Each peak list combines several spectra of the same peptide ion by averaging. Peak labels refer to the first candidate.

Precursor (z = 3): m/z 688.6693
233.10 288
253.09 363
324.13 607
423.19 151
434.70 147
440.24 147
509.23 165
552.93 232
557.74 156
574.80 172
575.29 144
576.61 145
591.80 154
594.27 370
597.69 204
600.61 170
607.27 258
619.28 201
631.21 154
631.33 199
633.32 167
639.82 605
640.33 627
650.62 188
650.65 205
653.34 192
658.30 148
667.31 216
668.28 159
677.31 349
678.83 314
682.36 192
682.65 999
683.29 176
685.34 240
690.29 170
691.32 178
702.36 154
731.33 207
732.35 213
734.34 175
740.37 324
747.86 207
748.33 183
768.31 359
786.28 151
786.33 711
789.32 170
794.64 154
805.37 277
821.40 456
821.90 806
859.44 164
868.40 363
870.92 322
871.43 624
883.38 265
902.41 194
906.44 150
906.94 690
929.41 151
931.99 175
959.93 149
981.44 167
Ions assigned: 594.27: y5+; 731.33: y6+ +H; 868.40: y7+ +H; 434.70: y7++; 639.82: y11++; 747.86: y13++ +TD; 821.40: y14++ +F; 870.92: y15++ +V; 906.44: y16++ +A; 253.09: b2+ +DH; 324.13: b3+ +A; 423.19: b4+ +V; 786.33: b7+ +FTD; 883.38: b8+ +P; 667.31: b12++; 631.33: y11-NH3++; 768.31: b7-H2O+; 658.30: b12-H2O++; 682.65: precursor-H2O+++; 640.33: y11++ isotope; 821.90: y14++ isotope; 871.43: y15++ isotope
Peptide call: DHAVFTDPLSIHHQGFDK
Conf.: near certain, 99%
Molecular formula: C93H134N26O28 | Calculated mass: 2062.9861 Da | Bonds covered: 9 of 17

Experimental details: This one is from Zea mays. Fragmentation was carried out by CID.